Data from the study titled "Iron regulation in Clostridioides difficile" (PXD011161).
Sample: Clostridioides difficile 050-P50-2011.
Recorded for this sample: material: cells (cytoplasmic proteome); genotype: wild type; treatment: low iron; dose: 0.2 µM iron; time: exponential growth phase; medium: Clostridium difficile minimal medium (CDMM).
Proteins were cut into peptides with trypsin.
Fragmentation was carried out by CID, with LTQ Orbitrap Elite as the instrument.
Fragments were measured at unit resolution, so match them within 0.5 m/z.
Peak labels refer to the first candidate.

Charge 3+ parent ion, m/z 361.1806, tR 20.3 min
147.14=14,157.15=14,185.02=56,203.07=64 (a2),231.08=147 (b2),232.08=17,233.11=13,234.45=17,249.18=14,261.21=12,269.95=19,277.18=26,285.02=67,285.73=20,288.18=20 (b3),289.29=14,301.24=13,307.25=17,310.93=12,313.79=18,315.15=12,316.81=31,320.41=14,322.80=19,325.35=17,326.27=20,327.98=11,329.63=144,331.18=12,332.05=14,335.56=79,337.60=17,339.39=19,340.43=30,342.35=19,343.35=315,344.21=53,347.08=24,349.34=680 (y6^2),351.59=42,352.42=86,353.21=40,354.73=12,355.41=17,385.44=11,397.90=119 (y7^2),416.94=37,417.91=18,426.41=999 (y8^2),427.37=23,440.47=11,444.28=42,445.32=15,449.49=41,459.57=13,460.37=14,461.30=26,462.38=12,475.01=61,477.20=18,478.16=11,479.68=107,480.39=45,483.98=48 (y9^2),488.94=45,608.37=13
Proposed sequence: DDGPQTHLAK
Reliability: 0.99
Modified residues: none
Molecular formula: C45H72N14O17
Theoretical neutral mass: 1080.5200 Da
Explained intensity: 51%
Protein: Phospho-N-acetylmuramoyl-pentapeptide-transferase (mraY, Q182Y8)
Position in protein: 41-50
Species: Clostridioides difficile
Neutral mass: 1080.520 Da
Residues whose order the peaks leave open: Q5-K10